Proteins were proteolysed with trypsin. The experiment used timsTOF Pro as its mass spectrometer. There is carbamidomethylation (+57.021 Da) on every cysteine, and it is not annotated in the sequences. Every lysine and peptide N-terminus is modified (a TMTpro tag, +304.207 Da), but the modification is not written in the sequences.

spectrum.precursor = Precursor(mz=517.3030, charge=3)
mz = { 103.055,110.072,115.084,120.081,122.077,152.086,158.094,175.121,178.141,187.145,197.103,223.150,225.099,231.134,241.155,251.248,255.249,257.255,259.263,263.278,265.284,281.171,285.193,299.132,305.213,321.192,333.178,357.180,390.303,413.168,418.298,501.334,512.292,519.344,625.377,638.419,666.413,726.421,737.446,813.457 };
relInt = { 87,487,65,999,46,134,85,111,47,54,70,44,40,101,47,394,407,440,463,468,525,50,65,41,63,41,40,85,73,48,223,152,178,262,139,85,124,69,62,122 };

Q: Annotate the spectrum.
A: 175.121 y1 +R, 512.292 y4 +SHL, 625.377 y5 +L, 726.421 y6 +T, 813.457 y7 +S, 418.298 b1 +L, 519.344 b2 +T, 666.413 b3 +F, 737.446 b4 +A, 158.094 y1-NH3, 501.334 b2-H2O, 390.303 a1, 638.419 a3, 197.103 int(SH-CO), 225.099 int(SH), 110.072 immonium H, 120.081 immonium F, 305.213 whole tag

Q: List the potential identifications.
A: LTFASTLSHLR (very strong)

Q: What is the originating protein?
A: DNA-directed RNA polymerase subunit beta (Polr2b, A0A061IR03), residues 473 to 483 (not unique: other genes encoding it, 2).

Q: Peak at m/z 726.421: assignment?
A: At m/z 726.421: y6, corresponding to the last 6 residues (TLSHLR), charge 1+.

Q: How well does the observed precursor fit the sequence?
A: The expected m/z is 517.3056, making the error -5.0 ppm.

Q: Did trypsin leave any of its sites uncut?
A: There are none.